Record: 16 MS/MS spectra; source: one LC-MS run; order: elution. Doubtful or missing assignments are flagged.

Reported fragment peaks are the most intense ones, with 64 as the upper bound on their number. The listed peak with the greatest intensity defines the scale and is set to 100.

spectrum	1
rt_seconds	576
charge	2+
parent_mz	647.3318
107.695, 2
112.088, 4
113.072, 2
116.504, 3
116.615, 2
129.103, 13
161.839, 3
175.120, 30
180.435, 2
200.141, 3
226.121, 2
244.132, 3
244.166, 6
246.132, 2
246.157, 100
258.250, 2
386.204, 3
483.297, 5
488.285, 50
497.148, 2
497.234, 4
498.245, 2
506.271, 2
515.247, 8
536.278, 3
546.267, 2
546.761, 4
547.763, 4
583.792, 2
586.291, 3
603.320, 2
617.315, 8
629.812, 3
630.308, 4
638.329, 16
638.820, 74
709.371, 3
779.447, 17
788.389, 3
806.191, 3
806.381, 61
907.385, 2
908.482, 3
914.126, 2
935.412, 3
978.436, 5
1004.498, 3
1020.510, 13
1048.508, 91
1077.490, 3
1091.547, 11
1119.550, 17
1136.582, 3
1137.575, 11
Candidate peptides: none found

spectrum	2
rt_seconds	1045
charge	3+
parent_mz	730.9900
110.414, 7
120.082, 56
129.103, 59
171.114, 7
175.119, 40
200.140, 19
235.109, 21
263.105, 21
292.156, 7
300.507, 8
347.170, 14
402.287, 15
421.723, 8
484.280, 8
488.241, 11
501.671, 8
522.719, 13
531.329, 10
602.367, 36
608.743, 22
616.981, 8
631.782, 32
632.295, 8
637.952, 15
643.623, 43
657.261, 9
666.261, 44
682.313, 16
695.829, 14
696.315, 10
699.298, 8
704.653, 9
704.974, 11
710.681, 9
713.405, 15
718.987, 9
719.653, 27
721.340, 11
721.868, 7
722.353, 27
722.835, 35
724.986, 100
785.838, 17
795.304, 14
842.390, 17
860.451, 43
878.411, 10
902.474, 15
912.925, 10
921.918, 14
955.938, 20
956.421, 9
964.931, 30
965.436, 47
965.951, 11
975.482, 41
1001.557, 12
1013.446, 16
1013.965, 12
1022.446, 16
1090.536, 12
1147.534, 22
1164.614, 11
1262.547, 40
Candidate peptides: no reliable match

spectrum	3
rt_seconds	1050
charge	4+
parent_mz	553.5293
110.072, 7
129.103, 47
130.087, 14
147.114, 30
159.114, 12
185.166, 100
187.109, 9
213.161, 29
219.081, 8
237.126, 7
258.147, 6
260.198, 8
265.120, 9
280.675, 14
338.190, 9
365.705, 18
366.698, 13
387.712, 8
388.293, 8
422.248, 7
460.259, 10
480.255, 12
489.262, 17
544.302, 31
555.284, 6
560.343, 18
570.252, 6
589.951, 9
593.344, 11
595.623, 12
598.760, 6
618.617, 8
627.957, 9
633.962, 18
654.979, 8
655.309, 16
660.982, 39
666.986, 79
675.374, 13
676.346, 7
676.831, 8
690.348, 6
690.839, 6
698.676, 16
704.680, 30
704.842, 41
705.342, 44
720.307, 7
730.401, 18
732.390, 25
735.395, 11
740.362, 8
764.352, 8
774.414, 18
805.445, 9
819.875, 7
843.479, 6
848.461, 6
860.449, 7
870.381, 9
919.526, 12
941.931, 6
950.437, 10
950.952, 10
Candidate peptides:
1. VIVDKENSTIVDGAGDGDKIK with a calcium ion in place of two protons (+37.947 Da); the site is not settled, probability 0.90
Fragment assignments:
| m/z | ion |
|---|---|
| 147.11 | y1 |
| 260.20 | y2 |
| 388.29 | y3 |
| 560.34 | y5 |
| 280.68 | y5^2+ |
| 675.37 | y6 |
| 338.19 | y6^2+ |
| 732.39 | y7 |
| 366.70 | y7^2+ |
| 860.45 | y9 |
| 764.35 | y15^2+ |
| 595.62 | y17^3+ |
| 950.44 | y18^2+ |
| 633.96 | y18^3+ |
| 666.99 | y19^3+ |
| 704.68 | y20^3+ |
| 213.16 | b2 |
| 704.84 | b13^2+ |
| 740.36 | b14^2+ |
| 129.10 | y1-H2O |
| 130.09 | y1-NH3 |
| 655.31 | y13-NH3^2+ |
| 819.88 | y16-H2O^2+ |
| 941.93 | y18-NH3^2+ |
| 185.17 | a2 |
| 258.15 | int KE |
| 705.34 | b13^2+ iso1 |

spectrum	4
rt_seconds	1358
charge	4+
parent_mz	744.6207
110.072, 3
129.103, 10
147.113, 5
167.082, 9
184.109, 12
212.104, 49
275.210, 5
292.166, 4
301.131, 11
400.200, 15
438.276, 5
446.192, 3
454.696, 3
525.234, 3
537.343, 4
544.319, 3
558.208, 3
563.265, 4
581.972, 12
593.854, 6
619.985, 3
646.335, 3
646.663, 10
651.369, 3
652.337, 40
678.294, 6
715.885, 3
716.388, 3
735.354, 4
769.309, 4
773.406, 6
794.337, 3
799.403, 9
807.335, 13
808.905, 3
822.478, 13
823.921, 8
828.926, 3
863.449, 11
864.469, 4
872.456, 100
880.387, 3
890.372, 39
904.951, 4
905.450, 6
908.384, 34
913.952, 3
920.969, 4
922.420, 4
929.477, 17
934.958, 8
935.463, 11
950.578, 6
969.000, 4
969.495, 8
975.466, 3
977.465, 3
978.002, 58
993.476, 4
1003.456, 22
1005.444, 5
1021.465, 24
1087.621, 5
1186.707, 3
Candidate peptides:
1. YHVYDETIPNPTDEN(deam)VHKGVEVYKK, probability 0.99
Monoisotopic mass: 2974.4349 Da
Fragment assignments:
| m/z | ion |
|---|---|
| 147.11 | y1 |
| 275.21 | y2 |
| 438.28 | y3 |
| 537.34 | y4 |
| 822.48 | y7 |
| 950.58 | y8 |
| 1087.62 | y9 |
| 544.32 | y9^2+ |
| 1186.71 | y10 |
| 593.85 | y10^2+ |
| 651.37 | y11^2+ |
| 715.89 | y12^2+ |
| 773.41 | y13^2+ |
| 823.92 | y14^2+ |
| 872.46 | y15^2+ |
| 581.97 | y15^3+ |
| 929.48 | y16^2+ |
| 619.99 | y16^3+ |
| 978.00 | y17^2+ |
| 652.34 | y17^3+ |
| 301.13 | b2 |
| 400.20 | b3 |
| 563.27 | b4 |
| 678.29 | b5 |
| 807.34 | b6 |
| 908.38 | b7 |
| 454.70 | b7^2+ |
| 1021.47 | b8 |
| 129.10 | y1-H2O |
| 863.45 | y15-H2O^2+ |
| 920.97 | y16-NH3^2+ |
| 969.00 | y17-H2O^2+ |
| 969.50 | y17-NH3^2+ |
| 890.37 | b7-H2O |
| 1003.46 | b8-H2O |
| 880.39 | a7 |
| 993.48 | a8 |
| 184.11 | int PN-CO |
| 212.10 | int PN |
| 292.17 | int YK |
| 525.23 | int PNPTD |
| 558.21 | int PTDEN(deam) |
| 110.07 | H immonium |
| 716.39 | y12^2+ iso1 |

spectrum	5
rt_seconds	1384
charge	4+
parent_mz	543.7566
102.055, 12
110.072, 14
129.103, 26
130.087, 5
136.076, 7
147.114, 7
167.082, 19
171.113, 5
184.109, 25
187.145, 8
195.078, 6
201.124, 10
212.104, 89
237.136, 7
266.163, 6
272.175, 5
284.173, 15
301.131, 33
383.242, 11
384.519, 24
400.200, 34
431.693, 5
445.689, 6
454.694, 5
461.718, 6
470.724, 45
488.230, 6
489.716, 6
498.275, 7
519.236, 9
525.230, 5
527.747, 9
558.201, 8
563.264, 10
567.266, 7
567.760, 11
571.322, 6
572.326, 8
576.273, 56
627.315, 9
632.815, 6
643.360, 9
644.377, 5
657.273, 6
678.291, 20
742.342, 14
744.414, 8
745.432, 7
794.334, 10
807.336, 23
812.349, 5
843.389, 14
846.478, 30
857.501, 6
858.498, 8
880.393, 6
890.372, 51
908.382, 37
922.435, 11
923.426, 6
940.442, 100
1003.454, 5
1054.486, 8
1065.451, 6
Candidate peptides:
1. YHVYDETIPNPTDEN(deam)VHK, probability 0.98
Monoisotopic mass: 2170.9807 Da
Fragment assignments:
| m/z | ion |
|---|---|
| 147.11 | y1 |
| 284.17 | y2 |
| 383.24 | y3 |
| 498.28 | y4 |
| 627.32 | y5 |
| 742.34 | y6 |
| 843.39 | y7 |
| 940.44 | y8 |
| 470.72 | y8^2+ |
| 1054.49 | y9 |
| 527.75 | y9^2+ |
| 576.27 | y10^2+ |
| 384.52 | y10^3+ |
| 632.82 | y11^2+ |
| 301.13 | b2 |
| 400.20 | b3 |
| 563.26 | b4 |
| 678.29 | b5 |
| 807.34 | b6 |
| 908.38 | b7 |
| 454.69 | b7^2+ |
| 129.10 | y1-H2O |
| 130.09 | y1-NH3 |
| 266.16 | y2-H2O |
| 922.44 | y8-H2O |
| 461.72 | y8-H2O^2+ |
| 519.24 | y9-NH3^2+ |
| 567.27 | y10-H2O^2+ |
| 567.76 | y10-NH3^2+ |
| 890.37 | b7-H2O |
| 445.69 | b7-H2O^2+ |
| 1003.45 | b8-H2O |
| 880.39 | a7 |
| 184.11 | int PN-CO |
| 212.10 | int PN |
| 237.14 | int HV |
| 525.23 | int PNPTD |
| 657.27 | int PTDEN(deam)V |
| 102.06 | E immonium |
| 110.07 | H immonium |
| 136.08 | Y immonium |

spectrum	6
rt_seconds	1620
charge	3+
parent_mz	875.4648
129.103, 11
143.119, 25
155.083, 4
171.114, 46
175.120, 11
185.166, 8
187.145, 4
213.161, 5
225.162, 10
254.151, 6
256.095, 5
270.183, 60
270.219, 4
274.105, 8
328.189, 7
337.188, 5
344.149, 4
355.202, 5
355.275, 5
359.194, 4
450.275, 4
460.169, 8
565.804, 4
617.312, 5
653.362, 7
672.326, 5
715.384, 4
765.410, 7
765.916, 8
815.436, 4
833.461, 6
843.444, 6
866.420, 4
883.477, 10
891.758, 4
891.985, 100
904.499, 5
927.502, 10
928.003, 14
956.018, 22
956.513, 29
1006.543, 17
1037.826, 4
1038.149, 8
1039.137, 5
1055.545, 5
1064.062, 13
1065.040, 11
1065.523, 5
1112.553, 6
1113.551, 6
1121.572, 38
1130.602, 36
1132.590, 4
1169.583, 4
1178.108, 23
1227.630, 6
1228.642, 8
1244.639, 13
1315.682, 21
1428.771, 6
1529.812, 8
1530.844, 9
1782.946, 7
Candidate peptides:
1. AVVIDDTGAPGVTIANPEAFKD(-h2o)ASKR, probability 0.50
2. AVVIDDTGAPGVTIANPEAFKDAS(-h2o)KR, probability 0.40
3. none of these, probability 0.10
These differ only in where the modification sits.
Fragment assignments under the best match:
| m/z | ion |
|---|---|
| 175.12 | y1 |
| 833.46 | y7 |
| 904.50 | y8 |
| 1130.60 | y10 |
| 565.80 | y10^2+ |
| 1244.64 | y11 |
| 1315.68 | y12 |
| 1428.77 | y13 |
| 1529.81 | y14 |
| 765.41 | y14^2+ |
| 843.44 | y16^2+ |
| 1782.95 | y17 |
| 891.99 | y17^2+ |
| 927.50 | y18^2+ |
| 956.02 | y19^2+ |
| 1006.54 | y20^2+ |
| 1064.06 | y21^2+ |
| 1121.57 | y22^2+ |
| 1178.11 | y23^2+ |
| 1227.63 | y24^2+ |
| 171.11 | b2 |
| 270.18 | b3 |
| 883.48 | y17-NH3^2+ |
| 1055.55 | y21-NH3^2+ |
| 1112.55 | y22-H2O^2+ |
| 1169.58 | y23-NH3^2+ |
| 143.12 | a2 |
| 155.08 | int PG |
| 185.17 | int VI-CO |
| 213.16 | int VI |
| 254.15 | int PGV |
| 256.10 | int D(-h2o)AS |
| 274.11 | int DTG |
| 328.19 | int VID |
| 344.15 | int IDD |
| 355.20 | int PGVT |
| 765.92 | y14^2+ iso1 |
| 928.00 | y18^2+ iso1 |
| 956.51 | y19^2+ iso1 |

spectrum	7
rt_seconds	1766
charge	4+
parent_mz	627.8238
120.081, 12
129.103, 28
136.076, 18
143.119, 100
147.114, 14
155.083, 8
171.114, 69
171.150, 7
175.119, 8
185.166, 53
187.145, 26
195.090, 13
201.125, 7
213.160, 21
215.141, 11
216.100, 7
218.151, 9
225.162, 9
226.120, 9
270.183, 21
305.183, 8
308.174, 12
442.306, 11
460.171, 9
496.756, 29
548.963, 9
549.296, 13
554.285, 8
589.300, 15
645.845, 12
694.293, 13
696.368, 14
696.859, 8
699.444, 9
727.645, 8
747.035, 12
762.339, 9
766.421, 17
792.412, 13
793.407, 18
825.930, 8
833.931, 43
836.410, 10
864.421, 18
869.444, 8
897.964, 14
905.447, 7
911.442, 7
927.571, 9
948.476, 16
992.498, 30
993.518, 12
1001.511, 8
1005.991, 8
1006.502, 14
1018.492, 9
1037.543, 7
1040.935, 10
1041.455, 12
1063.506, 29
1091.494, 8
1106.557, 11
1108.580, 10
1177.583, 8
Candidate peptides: none found

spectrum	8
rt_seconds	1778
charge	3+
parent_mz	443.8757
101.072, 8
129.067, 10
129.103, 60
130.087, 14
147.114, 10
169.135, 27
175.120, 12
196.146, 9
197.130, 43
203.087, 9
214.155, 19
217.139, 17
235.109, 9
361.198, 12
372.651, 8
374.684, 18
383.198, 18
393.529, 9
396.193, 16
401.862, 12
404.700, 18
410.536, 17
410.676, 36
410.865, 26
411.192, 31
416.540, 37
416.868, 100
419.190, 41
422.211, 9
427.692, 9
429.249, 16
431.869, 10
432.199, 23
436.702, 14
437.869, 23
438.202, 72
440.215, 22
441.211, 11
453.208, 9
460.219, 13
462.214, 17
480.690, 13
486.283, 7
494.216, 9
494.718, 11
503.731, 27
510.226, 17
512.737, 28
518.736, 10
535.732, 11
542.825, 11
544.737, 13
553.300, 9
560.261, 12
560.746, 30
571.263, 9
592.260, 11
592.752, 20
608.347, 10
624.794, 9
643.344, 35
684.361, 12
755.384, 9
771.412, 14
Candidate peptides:
1. QITDLLDAAGM(ox)K, carrying a calcium ion in place of two protons (+37.947 Da) at an undetermined site, probability 0.40
2. none of these, probability 0.60
Fragment assignments:
| m/z | ion |
|---|---|
| 147.11 | y1 |
| 422.21 | y4 |
| 436.70 | y8^2+ |
| 494.22 | y9^2+ |
| 544.74 | y10^2+ |
| 129.10 | y1-H2O |
| 130.09 | y1-NH3 |
| 429.25 | y5-CH4SO |
| 404.70 | y8-CH4SO^2+ |
| 427.69 | y8-H2O^2+ |
| 462.21 | y9-CH4SO^2+ |
| 512.74 | y10-CH4SO^2+ |
| 535.73 | y10-H2O^2+ |
| 440.22 | b4-H2O |
| 553.30 | b5-H2O |
| 101.07 | a1 |
| 214.16 | a2 |
| 437.87 | prec-H2O^3+ |
| 438.20 | prec-NH3^3+ |
| 494.72 | y9^2+ iso1 |

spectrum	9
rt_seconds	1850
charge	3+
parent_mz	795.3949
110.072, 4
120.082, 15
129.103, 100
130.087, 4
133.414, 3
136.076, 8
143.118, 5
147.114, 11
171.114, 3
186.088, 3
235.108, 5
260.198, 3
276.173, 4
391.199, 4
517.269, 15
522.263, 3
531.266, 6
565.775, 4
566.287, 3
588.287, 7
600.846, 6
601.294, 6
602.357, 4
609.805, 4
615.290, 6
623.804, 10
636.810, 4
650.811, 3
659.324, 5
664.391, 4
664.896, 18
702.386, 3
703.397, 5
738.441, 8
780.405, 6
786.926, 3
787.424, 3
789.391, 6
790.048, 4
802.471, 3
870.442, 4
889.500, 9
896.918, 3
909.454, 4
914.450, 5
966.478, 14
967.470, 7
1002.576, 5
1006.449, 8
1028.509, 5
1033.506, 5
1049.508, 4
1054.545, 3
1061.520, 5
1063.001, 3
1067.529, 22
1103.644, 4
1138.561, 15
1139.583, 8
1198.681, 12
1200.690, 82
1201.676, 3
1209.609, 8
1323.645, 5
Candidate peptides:
1. VRD(-h2o)GKDGFGFNAATGEYEDLIK, probability 0.40
2. VRDGKD(-h2o)GFGFNAATGEYEDLIK, probability 0.40
3. none of these, probability 0.20
These differ only in where the modification sits.
Fragment assignments under the best match:
| m/z | ion |
|---|---|
| 147.11 | y1 |
| 260.20 | y2 |
| 780.41 | y6 |
| 909.45 | y7 |
| 966.48 | y8 |
| 1067.53 | y9 |
| 1138.56 | y10 |
| 1209.61 | y11 |
| 1323.65 | y12 |
| 914.45 | b9 |
| 1061.52 | b10 |
| 531.27 | b10^2+ |
| 588.29 | b11^2+ |
| 623.80 | b12^2+ |
| 659.32 | b13^2+ |
| 1006.45 | b19^2+ |
| 1063.00 | b20^2+ |
| 129.10 | y1-H2O |
| 130.09 | y1-NH3 |
| 1049.51 | y9-H2O |
| 522.26 | b10-H2O^2+ |
| 615.29 | b12-NH3^2+ |
| 650.81 | b13-NH3^2+ |
| 789.39 | prec-H2O^3+ |
| 120.08 | F immonium |
| 136.08 | Y immonium |

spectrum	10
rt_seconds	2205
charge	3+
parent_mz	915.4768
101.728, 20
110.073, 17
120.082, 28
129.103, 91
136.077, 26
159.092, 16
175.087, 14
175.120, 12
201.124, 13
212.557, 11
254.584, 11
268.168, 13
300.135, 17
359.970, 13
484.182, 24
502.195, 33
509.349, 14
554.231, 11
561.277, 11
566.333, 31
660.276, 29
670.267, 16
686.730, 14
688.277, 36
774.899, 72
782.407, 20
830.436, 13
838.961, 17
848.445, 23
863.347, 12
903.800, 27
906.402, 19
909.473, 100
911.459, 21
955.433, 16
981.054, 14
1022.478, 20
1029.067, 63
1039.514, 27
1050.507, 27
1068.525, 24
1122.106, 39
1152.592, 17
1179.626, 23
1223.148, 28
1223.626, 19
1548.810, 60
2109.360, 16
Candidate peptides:
1. W(ox)PSDWPGLLKPALDIQETDKQYK, probability 0.60
2. WP(ox)SDWPGLLKPALDIQETDKQYK, probability 0.10
3. none of these, probability 0.30
These differ only in where the modification sits.
Fragment assignments under the best match:
| m/z | ion |
|---|---|
| 566.33 | y4 |
| 782.41 | y6 |
| 911.46 | y7 |
| 1039.51 | y8 |
| 1152.59 | y9 |
| 1548.81 | y13 |
| 774.90 | y13^2+ |
| 838.96 | y14^2+ |
| 1029.07 | y18^2+ |
| 1122.11 | y19^2+ |
| 1179.63 | y20^2+ |
| 1223.15 | y21^2+ |
| 300.14 | b2 |
| 502.20 | b4 |
| 688.28 | b5 |
| 955.43 | b8 |
| 1068.53 | b9 |
| 129.10 | y1-H2O |
| 1022.48 | y8-NH3 |
| 830.44 | y14-NH3^2+ |
| 484.18 | b4-H2O |
| 670.27 | b5-H2O |
| 1050.51 | b9-H2O |
| 175.09 | a1 |
| 909.47 | prec-H2O^3+ |
| 268.17 | int PGL |
| 509.35 | int PGLLK |
| 136.08 | Y immonium |
| 159.09 | W immonium |

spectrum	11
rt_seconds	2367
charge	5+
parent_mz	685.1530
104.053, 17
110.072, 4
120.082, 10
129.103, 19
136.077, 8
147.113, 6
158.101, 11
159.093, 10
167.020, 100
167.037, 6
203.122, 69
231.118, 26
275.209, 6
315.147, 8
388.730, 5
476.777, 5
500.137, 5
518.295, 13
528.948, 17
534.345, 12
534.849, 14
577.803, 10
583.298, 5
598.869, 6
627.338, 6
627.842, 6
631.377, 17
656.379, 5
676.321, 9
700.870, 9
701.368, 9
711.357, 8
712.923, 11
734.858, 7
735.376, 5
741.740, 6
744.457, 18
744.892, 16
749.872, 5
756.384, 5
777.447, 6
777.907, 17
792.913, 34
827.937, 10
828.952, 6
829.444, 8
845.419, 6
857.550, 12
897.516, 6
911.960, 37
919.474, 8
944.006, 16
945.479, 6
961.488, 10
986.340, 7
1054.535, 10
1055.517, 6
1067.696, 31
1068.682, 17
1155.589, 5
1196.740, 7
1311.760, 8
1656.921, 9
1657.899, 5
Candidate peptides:
1. AKHQTPLLDQLETGPWPSFVSDIKQEAAHR with a sodium ion in place of a proton (+21.982 Da) (unlocalised), probability 0.40
2. none of these, probability 0.60
Fragment assignments:
| m/z | ion |
|---|---|
| 583.30 | y5 |
| 711.36 | y6 |
| 476.78 | y8^2+ |
| 627.34 | y11^2+ |
| 700.87 | y12^2+ |
| 792.91 | y14^2+ |
| 528.95 | y14^3+ |
| 388.73 | b7^2+ |
| 577.80 | b10^2+ |
| 777.91 | b14^2+ |
| 919.47 | b16^2+ |
| 735.38 | y13-H2O^2+ |
| 110.07 | H immonium |
| 120.08 | F immonium |
| 159.09 | W immonium |
| 627.84 | y11^2+ iso1 |
| 701.37 | y12^2+ iso1 |

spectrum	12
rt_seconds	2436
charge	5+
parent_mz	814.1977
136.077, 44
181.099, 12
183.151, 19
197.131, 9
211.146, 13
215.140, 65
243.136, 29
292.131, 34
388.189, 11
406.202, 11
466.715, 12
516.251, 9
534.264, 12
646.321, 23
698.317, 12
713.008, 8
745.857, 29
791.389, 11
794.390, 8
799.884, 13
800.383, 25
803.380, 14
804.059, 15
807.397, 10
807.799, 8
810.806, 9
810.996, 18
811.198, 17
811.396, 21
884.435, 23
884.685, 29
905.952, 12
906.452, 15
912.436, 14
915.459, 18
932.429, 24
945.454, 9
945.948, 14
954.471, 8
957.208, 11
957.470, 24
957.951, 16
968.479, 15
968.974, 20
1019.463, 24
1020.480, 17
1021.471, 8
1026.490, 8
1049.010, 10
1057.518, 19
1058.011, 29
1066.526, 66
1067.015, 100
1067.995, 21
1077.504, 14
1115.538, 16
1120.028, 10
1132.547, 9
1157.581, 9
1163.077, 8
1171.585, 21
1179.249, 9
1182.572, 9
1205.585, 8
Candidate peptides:
1. EIYQPWHTFKDNVGISTDPIVNPNFISPHNFMMR + a sodium ion in place of a proton (+21.982 Da) (site open), probability 0.40
2. none of these, probability 0.60
Fragment assignments:
| m/z | ion |
|---|---|
| 698.32 | y5 |
| 932.43 | y7 |
| 466.72 | y7^2+ |
| 1019.46 | y8 |
| 1132.55 | y9 |
| 745.86 | y12^2+ |
| 1120.03 | y19^2+ |
| 243.14 | b2 |
| 406.20 | b3 |
| 534.26 | b4 |
| 1077.50 | b18^2+ |
| 1182.57 | b20^2+ |
| 1068.00 | y18-NH3^2+ |
| 388.19 | b3-H2O |
| 516.25 | b4-H2O |
| 905.95 | b15-H2O^2+ |
| 906.45 | b15-NH3^2+ |
| 215.14 | a2 |
| 136.08 | Y immonium |

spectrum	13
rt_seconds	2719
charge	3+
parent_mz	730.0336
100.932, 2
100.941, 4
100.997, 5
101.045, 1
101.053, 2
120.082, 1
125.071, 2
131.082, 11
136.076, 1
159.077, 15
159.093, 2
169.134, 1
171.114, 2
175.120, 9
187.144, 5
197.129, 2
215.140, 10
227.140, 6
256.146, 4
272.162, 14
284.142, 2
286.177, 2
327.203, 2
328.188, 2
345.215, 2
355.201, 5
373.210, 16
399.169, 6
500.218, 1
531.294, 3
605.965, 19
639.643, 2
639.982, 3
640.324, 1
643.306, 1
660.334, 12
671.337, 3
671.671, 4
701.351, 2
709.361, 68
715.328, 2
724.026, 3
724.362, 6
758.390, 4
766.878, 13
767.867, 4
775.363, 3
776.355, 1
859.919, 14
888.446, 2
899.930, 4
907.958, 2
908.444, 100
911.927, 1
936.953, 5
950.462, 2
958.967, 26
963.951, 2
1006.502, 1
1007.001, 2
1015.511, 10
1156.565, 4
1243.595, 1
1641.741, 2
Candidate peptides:
1. SALTPWDPFRELDELQN(deam)R, probability 0.75
2. SALTPWDPFRELDELQ(deam)NR, probability 0.20
These differ only in where the modification sits.
Fragment assignments under the best match:
| m/z | ion |
|---|---|
| 175.12 | y1 |
| 531.29 | y4 |
| 660.33 | y5 |
| 775.36 | y6 |
| 888.45 | y7 |
| 709.36 | y11^2+ |
| 766.88 | y12^2+ |
| 859.92 | y13^2+ |
| 908.44 | y14^2+ |
| 958.97 | y15^2+ |
| 639.64 | y15^3+ |
| 1015.51 | y16^2+ |
| 159.08 | b2 |
| 272.16 | b3 |
| 373.21 | b4 |
| 643.31 | y5-NH3 |
| 1156.57 | y9-NH3 |
| 899.93 | y14-NH3^2+ |
| 950.46 | y15-NH3^2+ |
| 1006.50 | y16-H2O^2+ |
| 1007.00 | y16-NH3^2+ |
| 355.20 | b4-H2O |
| 131.08 | a2 |
| 345.22 | a4 |
| 724.03 | prec-H2O^3+ |
| 724.36 | prec-NH3^3+ |
| 187.14 | int LT-CO |
| 197.13 | int LT-H2O |
| 215.14 | int LT |
| 256.15 | int PW-CO |
| 284.14 | int PW |
| 286.18 | int ALT |
| 399.17 | int PWD |
| 500.22 | int TPWD |
| 758.39 | int PFRELD |
| 120.08 | F immonium |
| 159.09 | W immonium |
| 639.98 | y15^3+ iso1 |

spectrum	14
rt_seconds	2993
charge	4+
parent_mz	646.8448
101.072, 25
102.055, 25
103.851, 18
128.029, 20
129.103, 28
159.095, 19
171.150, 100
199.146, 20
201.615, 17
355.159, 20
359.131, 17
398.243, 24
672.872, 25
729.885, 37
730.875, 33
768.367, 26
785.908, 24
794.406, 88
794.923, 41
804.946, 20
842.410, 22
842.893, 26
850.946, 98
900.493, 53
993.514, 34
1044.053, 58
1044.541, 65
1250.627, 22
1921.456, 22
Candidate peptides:
1. VVNGQTGEVLEDAALVLQAQLPPGK and a potassium ion in place of a proton (+37.956 Da), position not fixed by the fragments, probability 0.40
2. none of these, probability 0.60
Fragment assignments:
| m/z | ion |
|---|---|
| 398.24 | y4 |
| 729.89 | y14^2+ |
| 794.41 | y15^2+ |
| 850.95 | y16^2+ |
| 900.49 | y17^2+ |
| 993.51 | y19^2+ |
| 1044.05 | y20^2+ |
| 199.15 | b2 |
| 129.10 | y1-H2O |
| 785.91 | y15-NH3^2+ |
| 768.37 | b8-NH3 |
| 171.15 | a2 |
| 101.07 | Q immonium |
| 102.06 | E immonium |

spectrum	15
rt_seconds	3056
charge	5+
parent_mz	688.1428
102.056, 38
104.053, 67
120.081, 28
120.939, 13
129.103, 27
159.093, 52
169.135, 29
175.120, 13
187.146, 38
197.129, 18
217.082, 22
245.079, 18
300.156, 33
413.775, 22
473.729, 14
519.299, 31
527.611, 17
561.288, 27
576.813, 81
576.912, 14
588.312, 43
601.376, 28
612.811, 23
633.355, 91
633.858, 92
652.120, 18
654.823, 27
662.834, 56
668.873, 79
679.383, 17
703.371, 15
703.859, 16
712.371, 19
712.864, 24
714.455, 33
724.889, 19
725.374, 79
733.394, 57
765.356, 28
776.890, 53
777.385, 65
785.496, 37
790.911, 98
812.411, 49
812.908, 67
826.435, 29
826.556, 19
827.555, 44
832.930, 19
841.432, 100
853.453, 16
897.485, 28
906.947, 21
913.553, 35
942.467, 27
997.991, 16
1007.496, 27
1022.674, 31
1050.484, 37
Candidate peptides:
1. TIVHDLFAN(-nh3)TETVEAMTDEALDALKHGEVQR, probability 0.70
2. none of these, probability 0.30
Fragment assignments:
| m/z | ion |
|---|---|
| 175.12 | y1 |
| 588.31 | y5 |
| 725.37 | y6 |
| 519.30 | y9^2+ |
| 576.81 | y10^2+ |
| 633.36 | y11^2+ |
| 668.87 | y12^2+ |
| 733.39 | y13^2+ |
| 790.91 | y14^2+ |
| 527.61 | y14^3+ |
| 841.43 | y15^2+ |
| 561.29 | y15^3+ |
| 906.95 | y16^2+ |
| 942.47 | y17^2+ |
| 679.38 | b6 |
| 897.49 | b8 |
| 612.81 | b11^2+ |
| 712.86 | b13^2+ |
| 777.39 | b14^2+ |
| 812.91 | b15^2+ |
| 724.89 | y13-NH3^2+ |
| 832.93 | y15-NH3^2+ |
| 997.99 | y18-H2O^2+ |
| 197.13 | b2-H2O |
| 654.82 | b12-NH3^2+ |
| 703.86 | b13-H2O^2+ |
| 187.15 | a2 |
| 217.08 | int TD |
| 245.08 | int DE |
| 300.16 | int VEA |
| 102.06 | E immonium |
| 104.05 | M immonium |
| 120.08 | F immonium |
| 633.86 | y11^2+ iso1 |

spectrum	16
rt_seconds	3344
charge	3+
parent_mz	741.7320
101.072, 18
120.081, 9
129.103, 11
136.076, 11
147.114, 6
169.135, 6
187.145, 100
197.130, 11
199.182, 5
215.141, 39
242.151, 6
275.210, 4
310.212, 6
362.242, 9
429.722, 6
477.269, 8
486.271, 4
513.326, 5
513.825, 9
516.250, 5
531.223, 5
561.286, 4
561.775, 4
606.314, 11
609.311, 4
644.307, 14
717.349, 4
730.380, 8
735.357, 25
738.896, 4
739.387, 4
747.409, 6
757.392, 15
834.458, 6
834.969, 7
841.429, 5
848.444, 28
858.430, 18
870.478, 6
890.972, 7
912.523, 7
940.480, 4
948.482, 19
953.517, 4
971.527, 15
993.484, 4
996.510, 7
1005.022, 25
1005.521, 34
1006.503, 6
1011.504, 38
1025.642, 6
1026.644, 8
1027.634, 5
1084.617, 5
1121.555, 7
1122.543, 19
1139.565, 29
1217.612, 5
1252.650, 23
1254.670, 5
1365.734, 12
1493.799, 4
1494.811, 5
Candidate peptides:
1. TLLDT(-h2o)GFQLLQYLEEDSKK, probability 0.80
2. TLLD(-h2o)TGFQLLQYLEEDSKK, probability 0.05
3. none of these, probability 0.15
These differ only in where the modification sits.
Fragment assignments under the best match:
| m/z | ion |
|---|---|
| 147.11 | y1 |
| 275.21 | y2 |
| 362.24 | y3 |
| 477.27 | y4 |
| 606.31 | y5 |
| 735.36 | y6 |
| 848.44 | y7 |
| 1011.50 | y8 |
| 1139.57 | y9 |
| 1252.65 | y10 |
| 1365.73 | y11 |
| 1493.80 | y12 |
| 890.97 | y15^2+ |
| 948.48 | y16^2+ |
| 1005.02 | y17^2+ |
| 215.14 | b2 |
| 730.38 | b7 |
| 971.53 | b9 |
| 1084.62 | b10 |
| 129.10 | y1-H2O |
| 717.35 | y6-H2O |
| 1121.56 | y9-H2O |
| 1122.54 | y9-NH3 |
| 561.29 | y9-H2O^2+ |
| 561.78 | y9-NH3^2+ |
| 996.51 | y17-NH3^2+ |
| 197.13 | b2-H2O |
| 310.21 | b3-H2O |
| 953.52 | b9-H2O |
| 187.15 | a2 |
| 242.15 | int QL |
| 101.07 | Q immonium |
| 120.08 | F immonium |
| 136.08 | Y immonium |
| 1005.52 | y17^2+ iso1 |
| 1494.81 | y12 iso1 |

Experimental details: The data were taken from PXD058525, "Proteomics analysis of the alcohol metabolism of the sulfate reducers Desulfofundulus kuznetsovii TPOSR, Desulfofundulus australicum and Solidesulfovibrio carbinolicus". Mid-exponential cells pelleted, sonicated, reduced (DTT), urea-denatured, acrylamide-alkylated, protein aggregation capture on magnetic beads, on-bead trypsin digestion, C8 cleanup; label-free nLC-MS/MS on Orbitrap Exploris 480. Sample conditions: material: cells; genotype: wild type; treatment: electron donor: methanol; dose: 20 mM; medium: sulfate basal medium with cobalt and vitamin B12; time: mid-exponential phase. Peptides were generated by digestion with trypsin. Instrument = Orbitrap Exploris 480; fragmentation = HCD.